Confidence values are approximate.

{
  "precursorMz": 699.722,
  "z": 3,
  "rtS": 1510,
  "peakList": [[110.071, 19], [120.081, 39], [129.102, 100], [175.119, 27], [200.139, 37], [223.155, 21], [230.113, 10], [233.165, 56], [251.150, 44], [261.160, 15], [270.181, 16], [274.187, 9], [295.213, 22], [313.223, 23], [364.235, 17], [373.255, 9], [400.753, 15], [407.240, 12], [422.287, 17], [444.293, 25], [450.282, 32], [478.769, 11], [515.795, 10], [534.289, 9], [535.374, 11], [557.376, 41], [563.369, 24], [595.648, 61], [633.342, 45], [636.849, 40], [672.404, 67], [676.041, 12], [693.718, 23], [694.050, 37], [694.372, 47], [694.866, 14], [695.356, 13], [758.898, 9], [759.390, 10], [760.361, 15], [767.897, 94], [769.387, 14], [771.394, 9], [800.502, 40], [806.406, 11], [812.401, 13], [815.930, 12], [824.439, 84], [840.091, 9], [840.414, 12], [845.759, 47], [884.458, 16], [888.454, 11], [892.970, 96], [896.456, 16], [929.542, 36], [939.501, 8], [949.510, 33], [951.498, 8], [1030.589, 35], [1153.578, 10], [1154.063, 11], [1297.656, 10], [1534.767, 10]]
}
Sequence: AKLHIFDNQTEKDLAVVR - high
Mods: none | Calculated monoisotopic mass: 2096.1378 Da | Matched intensity: 77% | Bond coverage: 16 of 17 | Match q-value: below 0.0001 | From protein: UDP-N-acetylmuramoylalanine--D-glutamate ligase (murD, B2UPV8) | Protein positions: 196-213 | Species: Akkermansia muciniphila | Residues the ladder does not order: F6-D7
Peak labels: {"Imm-H": 110.07, "Imm-F": 120.08, "y1": 175.12, "b2": 200.14, "int LH-28": 223.16, "int QT": 230.11, "int IF-28": 233.17, "int LH": 251.15, "int IF": 261.16, "int AVV": 270.18, "y2": 274.19, "b3-18": 295.21, "b3": 313.22, "int LHI": 364.24, "y3": 373.26, "y7^2+": 400.75, "a4": 422.29, "y4": 444.29, "b4": 450.28, "y9^2+": 515.80, "b9^2+": 534.29, "a5": 535.37, "y5": 557.38, "b5": 563.37, "y15^3+": 595.65, "y16^3+": 633.34, "y11^2+": 636.85, "y6": 672.40, "y17^3+": 676.04, "prec-18^3+": 693.72, "prec-17^3+": 694.05, "y13-18^2+": 758.90, "y13-17^2+": 759.39, "y13^2+": 767.90, "y7": 800.50, "y14-17^2+": 815.93, "y14^2+": 824.44, "y15-17^2+": 884.46, "y15^2+": 892.97, "y8": 929.54, "b8": 939.50, "y16^2+": 949.51, "y9": 1030.59, "b11": 1297.66}

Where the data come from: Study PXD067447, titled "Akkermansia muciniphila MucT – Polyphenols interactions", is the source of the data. Sample from Akkermansia muciniphila ATCC BAA-835. Recorded for this sample: strain: MucT (ATCC BAA-835); material: cells; medium: basal medium; treatment: vehicle control; time: 12 h. Protease used: trypsin. Instrument used: Orbitrap Exploris 480. Fragmentation used: HCD.